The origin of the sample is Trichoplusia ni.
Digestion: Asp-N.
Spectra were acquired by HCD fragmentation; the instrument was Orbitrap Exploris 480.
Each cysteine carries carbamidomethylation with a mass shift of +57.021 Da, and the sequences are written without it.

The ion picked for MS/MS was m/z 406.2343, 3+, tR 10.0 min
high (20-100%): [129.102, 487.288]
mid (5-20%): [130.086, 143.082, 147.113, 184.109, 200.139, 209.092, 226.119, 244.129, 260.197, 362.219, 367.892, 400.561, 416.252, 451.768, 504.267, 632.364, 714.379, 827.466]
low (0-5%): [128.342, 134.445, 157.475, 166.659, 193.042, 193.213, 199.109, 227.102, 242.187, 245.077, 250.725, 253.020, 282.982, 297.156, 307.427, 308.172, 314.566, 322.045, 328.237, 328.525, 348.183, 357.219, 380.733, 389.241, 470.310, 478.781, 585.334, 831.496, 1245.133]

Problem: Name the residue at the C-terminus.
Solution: K, that is, lysine.

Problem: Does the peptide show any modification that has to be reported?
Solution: The answer is no.

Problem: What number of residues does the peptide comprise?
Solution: 11 residues in total.

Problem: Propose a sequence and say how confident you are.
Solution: DKAAAKKDEIK
Conf.: high
Lower-ranked matches: none found

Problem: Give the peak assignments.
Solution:
mz,ion
147.11,y1
260.20,y2
389.24,y3
504.27,y4
632.36,y5
380.73,y6²⁺
831.50,y7
416.25,y7²⁺
451.77,y8²⁺
487.29,y9²⁺
367.89,y10³⁺
244.13,b2
585.33,b6
357.22,b7²⁺
129.10,y1-H2O
130.09,y1-NH3
242.19,y2-H2O
308.17,y5-NH3²⁺
478.78,y9-NH3²⁺
226.12,b2-H2O
227.10,b2-NH3
297.16,b3-H2O
400.56,parent-NH3³⁺
143.08,internal AA
200.14,internal KA
245.08,internal DE
328.24,internal AKK